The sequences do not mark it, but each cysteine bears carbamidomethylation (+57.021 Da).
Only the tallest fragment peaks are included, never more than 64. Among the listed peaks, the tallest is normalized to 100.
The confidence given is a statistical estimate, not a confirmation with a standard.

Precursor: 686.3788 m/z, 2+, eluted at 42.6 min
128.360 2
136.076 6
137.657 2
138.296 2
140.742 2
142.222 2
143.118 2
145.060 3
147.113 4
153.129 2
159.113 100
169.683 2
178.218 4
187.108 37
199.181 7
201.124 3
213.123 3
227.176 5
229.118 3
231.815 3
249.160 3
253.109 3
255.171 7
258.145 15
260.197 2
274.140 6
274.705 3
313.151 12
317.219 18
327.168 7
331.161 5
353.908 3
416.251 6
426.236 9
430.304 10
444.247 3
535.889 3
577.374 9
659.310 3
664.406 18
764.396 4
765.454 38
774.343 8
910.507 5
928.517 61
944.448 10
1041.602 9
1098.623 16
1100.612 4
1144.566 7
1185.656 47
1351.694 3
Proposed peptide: SVSGLYTSFLGLK, probability 0.99
Modified residues: none | Chemical formula: C64H102N14O19 | Backbone bonds with an ion: 11 of 12 | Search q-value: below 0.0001 | Source protein: Regulator of chromosome condensation, RCC1 (Fjoh_1189, A5FKP6) | Position in protein: 1550-1562
Annotated peaks: immonium Y (136.076), int(SG) (145.060), y1 (147.113), a2 (159.113), b2 (187.108), int(SGL) (258.145), y2 (260.197), b3 (274.140), b4-H2O (313.151), y3 (317.219), b4 (331.161), a5 (416.251), b5-H2O (426.236), y4 (430.304), b5 (444.247), y5 (577.374), y6 (664.406), y7 (765.454), y8-H2O (910.507), y8 (928.517), y9 (1041.602), y10 (1098.623), y11 (1185.656)
Probably mixed in: LISLGIDSGAPDGR (2+), giving b2 (227.176), y7 (659.310), y8 (774.343), y10 (944.448), y12 (1144.566)

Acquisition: Derived from Flavobacterium johnsoniae UW101. Sample conditions: strain: UW101; extract: SDS-PAGE gel bands, trypsin digest. Digest: trypsin. The instrument was Orbitrap Fusion Lumos.